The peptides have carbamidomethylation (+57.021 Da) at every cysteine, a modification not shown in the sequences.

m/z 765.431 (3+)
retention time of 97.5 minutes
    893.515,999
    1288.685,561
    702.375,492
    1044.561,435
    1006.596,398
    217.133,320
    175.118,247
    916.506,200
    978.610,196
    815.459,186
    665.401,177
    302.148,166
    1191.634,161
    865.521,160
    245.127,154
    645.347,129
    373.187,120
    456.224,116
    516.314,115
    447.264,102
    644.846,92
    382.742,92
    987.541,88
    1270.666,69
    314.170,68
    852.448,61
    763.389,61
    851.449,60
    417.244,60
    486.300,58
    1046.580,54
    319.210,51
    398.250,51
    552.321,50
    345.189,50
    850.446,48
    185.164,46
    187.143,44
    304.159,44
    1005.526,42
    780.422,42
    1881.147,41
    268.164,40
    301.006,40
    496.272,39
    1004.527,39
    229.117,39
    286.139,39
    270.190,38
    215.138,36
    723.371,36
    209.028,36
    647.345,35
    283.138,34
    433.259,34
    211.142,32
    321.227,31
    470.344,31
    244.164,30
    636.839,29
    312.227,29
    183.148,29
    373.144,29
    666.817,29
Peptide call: IRQPGLVEIPFGATLGEVLER
How sure: 0.99
Modified residues: none; Elemental formula: C104H172N28O30; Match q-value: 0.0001; Protein: Formate dehydrogenase, beta subunit (fdsB, A0A0K2GGX0); Residues: 355-375; Taxon: Nitrospira moscoviensis; Precursor neutral mass: 2293.271 Da; Residues whose order the peaks leave open: I1-R2, P4-G5
Identified fragments: 175.118 -> y1 | 304.159 -> y2 | 417.244 -> y3 | 516.314 -> y4 | 645.347 -> y5 | 702.375 -> y6 | 815.459 -> y7 | 916.506 -> y8 | 987.541 -> y9 | 1044.561 -> y10 | 1191.634 -> y11 | 1288.685 -> y12 | 644.846 -> y12²⁺ | 270.190 -> b2 | 398.250 -> b3 | 552.321 -> b5 | 665.401 -> b6 | 382.742 -> b7²⁺ | 893.515 -> b8 | 447.264 -> b8²⁺ | 1006.596 -> b9 | 1270.666 -> y12-H2O | 1004.527 -> y19-NH3²⁺ | 865.521 -> a8 | 978.610 -> a9 | 183.148 -> internal-IP-CO | 187.143 -> internal-TL-CO | 211.142 -> internal-IP | 215.138 -> internal-TL | 217.133 -> internal-PF-CO | 229.117 -> internal-VE | 245.127 -> internal-PF | 268.164 -> internal-PGL | 283.138 -> internal-QPG | 286.139 -> internal-GEV | 302.148 -> internal-PFG | 373.187 -> internal-PFGA | 496.272 -> internal-PGLVE

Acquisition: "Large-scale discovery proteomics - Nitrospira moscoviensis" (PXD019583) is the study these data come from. The sample derives from Nitrospira moscoviensis. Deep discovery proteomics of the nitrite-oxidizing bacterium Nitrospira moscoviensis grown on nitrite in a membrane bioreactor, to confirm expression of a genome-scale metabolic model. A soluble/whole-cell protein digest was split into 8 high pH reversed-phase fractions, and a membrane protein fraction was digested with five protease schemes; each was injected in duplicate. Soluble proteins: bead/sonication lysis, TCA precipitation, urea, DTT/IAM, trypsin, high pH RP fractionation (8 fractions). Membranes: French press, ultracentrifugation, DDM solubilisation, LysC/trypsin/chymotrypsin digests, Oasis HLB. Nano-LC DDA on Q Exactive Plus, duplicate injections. Sample conditions: run type: fraction series; strain: M-1; genome: NZ_CP011801.1; material: cells; medium: NOB mineral salts medium with nitrite; setting: membrane bioreactor, steady state; extract: soluble protein fraction, high pH reversed-phase fractionated; fraction: high pH fraction 7. Digestion: trypsin.